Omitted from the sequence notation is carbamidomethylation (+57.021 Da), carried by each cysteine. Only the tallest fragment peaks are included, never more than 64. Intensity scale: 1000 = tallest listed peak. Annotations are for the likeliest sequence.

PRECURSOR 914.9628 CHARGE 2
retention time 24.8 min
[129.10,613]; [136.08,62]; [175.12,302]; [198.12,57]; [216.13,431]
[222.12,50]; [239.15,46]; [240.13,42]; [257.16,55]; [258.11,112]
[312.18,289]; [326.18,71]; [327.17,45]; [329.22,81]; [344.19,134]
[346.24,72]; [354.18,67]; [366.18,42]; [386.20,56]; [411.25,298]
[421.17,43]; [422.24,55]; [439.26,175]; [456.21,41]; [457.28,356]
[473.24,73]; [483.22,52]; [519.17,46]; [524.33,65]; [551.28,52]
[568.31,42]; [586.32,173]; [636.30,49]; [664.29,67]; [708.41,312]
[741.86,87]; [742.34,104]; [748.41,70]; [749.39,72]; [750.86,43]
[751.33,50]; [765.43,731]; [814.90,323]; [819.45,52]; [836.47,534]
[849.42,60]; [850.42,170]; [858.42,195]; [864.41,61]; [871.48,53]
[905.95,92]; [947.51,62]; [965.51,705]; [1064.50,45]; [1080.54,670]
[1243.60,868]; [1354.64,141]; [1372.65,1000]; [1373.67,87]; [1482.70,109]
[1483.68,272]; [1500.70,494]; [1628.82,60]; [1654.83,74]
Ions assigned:
175.12: y1+ +R
312.18: y2+ +H
411.25: y3+ +V
524.33: y4+ +I
708.41: y6+ +PS
765.43: y7+ +G
836.47: y8+ +A
965.51: y9+ +E
1080.54: y10+ +D
1243.60: y11+ +Y
1372.65: y12+ +E
1500.70: y13+ +Q
750.86: y13++
814.90: y14++ +K
858.42: y15++ +S
329.22: b3+ +ISK
457.28: b4+ +Q
586.32: b5+ +E
749.39: b6+ +Y
864.41: b7+ +D
748.41: y7-NH3+
819.45: y8-NH3+
1354.64: y12-H2O+
1482.70: y13-H2O+
1483.68: y13-NH3+
741.86: y13-H2O++
742.34: y13-NH3++
849.42: y15-H2O++
439.26: b4-H2O+
568.31: b5-H2O+
905.95: parent-H2O++
198.12: int. SK-H2O
216.13: int. SK
257.16: int. KQ
258.11: int. QE
326.18: int. SKQ-H2O
344.19: int. SKQ
386.20: int. KQE
421.17: int. QEY
473.24: int. SKQE
136.08: immonium Y
Best match: ISKQEYDEAGPSIVHR
Posterior probability: 99%
Modified residues: none; Chemical formula: C79H125N23O27; Precursor mass error: -0.3 ppm; Share of listed intensity explained: 84%; Bonds covered: 14 of 15; Stretches of unproven order: P11-S12

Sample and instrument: Sample source (organism): Homo sapiens. The sample: clinical group: histologically normal; time: fetal; material: heart; extract: basic reversed-phase peptide fractionation; method: basic reversed-phase fractionation, LTQ Orbitrap Elite; fraction: 12. For these spectra the fragmentation method was HCD.